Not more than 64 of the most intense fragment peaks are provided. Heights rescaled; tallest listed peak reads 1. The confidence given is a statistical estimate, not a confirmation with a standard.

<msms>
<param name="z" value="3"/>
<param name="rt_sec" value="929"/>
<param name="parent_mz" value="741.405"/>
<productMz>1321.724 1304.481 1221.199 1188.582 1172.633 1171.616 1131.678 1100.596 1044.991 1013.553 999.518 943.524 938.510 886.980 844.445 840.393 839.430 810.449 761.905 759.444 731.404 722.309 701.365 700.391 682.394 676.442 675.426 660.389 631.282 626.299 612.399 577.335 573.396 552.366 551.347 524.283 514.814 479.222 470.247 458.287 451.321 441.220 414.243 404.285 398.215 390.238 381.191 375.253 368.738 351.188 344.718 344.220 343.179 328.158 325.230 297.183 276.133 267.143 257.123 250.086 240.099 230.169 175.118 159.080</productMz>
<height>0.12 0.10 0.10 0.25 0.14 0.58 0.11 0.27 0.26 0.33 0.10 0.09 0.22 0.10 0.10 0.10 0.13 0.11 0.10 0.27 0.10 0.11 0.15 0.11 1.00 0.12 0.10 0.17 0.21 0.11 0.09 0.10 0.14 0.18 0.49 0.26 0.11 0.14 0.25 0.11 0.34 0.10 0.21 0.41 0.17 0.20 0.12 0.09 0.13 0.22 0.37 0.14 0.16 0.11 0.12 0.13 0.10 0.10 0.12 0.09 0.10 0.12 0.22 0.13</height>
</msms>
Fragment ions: 682.394 is b3, 1171.616 is y10, 551.347 is b2, 404.285 is b1, 1013.553 is y8, 1100.596 is y9, 175.118 is y1, 938.510 is b5, 351.188 is y5++, 398.215 is internal-FLH, 701.365 is y5, 810.449 is b4, 761.905 is y13-H2O++, 441.220 is y3
Possible peptides:
- (+304.21)-VFMQQLASALQFLHER (confidence 99%)
Mods: a TMTpro tag on the N-terminus | Backbone bonds with an ion: 11 of 15 | Protein match: Serine/threonine-protein kinase ULK3 (ULK3, Q6PHR2) | Taxon: Homo sapiens | Precursor neutral mass: 2221.193 Da | Order taken from the database: A9-Q11, F12-L13, H14-E15

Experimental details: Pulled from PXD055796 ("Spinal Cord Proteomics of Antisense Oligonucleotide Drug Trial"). Source species: Homo sapiens. Experimental condition: run type: fraction series; material: spinal cord tissue; extract: high-pH reversed-phase peptide fraction; fraction: 60. enzyme=trypsin. MS/MS on Orbitrap Astral, fragmentation by HCD.